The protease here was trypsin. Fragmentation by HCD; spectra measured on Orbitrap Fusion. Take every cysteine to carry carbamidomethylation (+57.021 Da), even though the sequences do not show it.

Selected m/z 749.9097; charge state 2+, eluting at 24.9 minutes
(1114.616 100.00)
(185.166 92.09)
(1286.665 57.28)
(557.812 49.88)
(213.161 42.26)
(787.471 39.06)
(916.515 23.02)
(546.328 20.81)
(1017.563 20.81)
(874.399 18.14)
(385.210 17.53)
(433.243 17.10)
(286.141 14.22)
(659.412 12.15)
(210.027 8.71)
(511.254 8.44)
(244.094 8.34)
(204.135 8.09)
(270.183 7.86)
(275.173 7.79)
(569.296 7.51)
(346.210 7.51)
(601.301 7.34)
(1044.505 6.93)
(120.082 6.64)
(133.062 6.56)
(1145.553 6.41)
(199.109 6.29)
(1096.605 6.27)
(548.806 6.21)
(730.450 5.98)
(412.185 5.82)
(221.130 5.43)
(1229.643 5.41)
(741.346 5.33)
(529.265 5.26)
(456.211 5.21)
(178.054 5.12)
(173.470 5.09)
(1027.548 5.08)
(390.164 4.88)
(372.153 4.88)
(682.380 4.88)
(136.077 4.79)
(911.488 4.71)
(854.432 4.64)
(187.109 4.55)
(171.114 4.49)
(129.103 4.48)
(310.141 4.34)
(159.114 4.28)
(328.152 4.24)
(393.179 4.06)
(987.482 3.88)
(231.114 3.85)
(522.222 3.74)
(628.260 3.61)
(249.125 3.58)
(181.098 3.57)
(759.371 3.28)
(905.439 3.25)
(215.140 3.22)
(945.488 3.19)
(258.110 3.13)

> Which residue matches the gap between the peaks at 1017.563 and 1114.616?
The residue mass of proline (P) is 97.053, which matches the gap of 97.053.

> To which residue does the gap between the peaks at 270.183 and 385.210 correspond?
Peak-to-peak difference 115.027; matches aspartate (D), residue mass 115.027.

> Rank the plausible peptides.
VIGDPTEGAILSAAGK [99%]

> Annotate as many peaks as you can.
y1-H2O 129.103 | internal IG 171.114 | internal PT-H2O 181.098 | a2 185.166 | y2-NH3 187.109 | internal PT 199.109 | y2 204.135 | b2 213.161 | internal EGA 258.110 | b3 270.183 | y3 275.173 | internal IGD 286.141 | internal PTE-H2O 310.141 | internal PTE 328.152 | y4 346.210 | b4 385.210 | y5 433.243 | internal PTEGA 456.211 | y6 546.328 | y12-H2O++ 548.806 | y12++ 557.812 | internal PTEGAI 569.296 | y7 659.412 | y8 730.450 | y9 787.471 | y10 916.515 | y11 1017.563 | y12-H2O 1096.605 | y12 1114.616 | y13 1229.643 | y14 1286.665

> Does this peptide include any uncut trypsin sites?
The peptide contains none.

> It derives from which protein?
Strongly similar to cation-transporting ATPase PacL (pacL, Q1Q4V6, Kuenenia stuttgartiensis), residues 403 to 418; it is shared, with other genes numbering 1.

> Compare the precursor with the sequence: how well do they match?
Calculation gives m/z 749.9092, hence an error of +0.6 ppm.

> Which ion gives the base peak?
m/z 1114.616: y12, the last 12 residues (PTEGAILSAAGK), charge 1+.